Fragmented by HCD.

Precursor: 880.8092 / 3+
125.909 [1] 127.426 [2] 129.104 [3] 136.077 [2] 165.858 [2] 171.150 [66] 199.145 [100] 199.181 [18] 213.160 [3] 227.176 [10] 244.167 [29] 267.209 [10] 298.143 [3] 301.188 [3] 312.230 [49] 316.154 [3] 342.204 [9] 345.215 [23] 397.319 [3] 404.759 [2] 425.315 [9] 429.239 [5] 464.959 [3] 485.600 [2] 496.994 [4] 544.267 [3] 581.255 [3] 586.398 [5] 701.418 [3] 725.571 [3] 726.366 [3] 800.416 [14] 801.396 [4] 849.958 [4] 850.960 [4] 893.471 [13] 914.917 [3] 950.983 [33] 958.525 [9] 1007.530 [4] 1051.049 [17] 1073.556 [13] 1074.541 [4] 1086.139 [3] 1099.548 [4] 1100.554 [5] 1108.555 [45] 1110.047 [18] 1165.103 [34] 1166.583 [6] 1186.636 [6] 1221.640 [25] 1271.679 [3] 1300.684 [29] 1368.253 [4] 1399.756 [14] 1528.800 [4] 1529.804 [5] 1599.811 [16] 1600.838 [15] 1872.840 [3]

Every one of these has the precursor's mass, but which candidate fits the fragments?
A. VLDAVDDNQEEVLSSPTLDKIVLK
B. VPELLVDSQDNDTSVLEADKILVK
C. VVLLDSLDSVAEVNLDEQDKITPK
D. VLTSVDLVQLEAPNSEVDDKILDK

C

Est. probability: 0.99
Assignments: y1-H2O = 129.104, a2 = 171.150, b2 = 199.145, int LL-CO = 199.181, int VL = 213.160, int LL = 227.176, y2 = 244.167, int LDS-H2O = 298.143, b3 = 312.230, int LDS = 316.154, y6-H2O 2+ = 342.204, y3 = 345.215, a4 = 397.319, b4 = 425.315, int LLDS = 429.239, y5 = 586.398, y6 = 701.418, y14 2+ = 800.416, y15 2+ = 849.958, y16 2+ = 893.471, y17 2+ = 950.983, y8 = 958.525, y18 2+ = 1007.530, y19 2+ = 1051.049, y9 = 1073.556, y20-H2O 2+ = 1099.548, y20 2+ = 1108.555, y21 2+ = 1165.103, y10 = 1186.636, y22 2+ = 1221.640, y11 = 1300.684, y12 = 1399.756, y13 = 1528.800, y13 isotope = 1529.804, y14 = 1599.811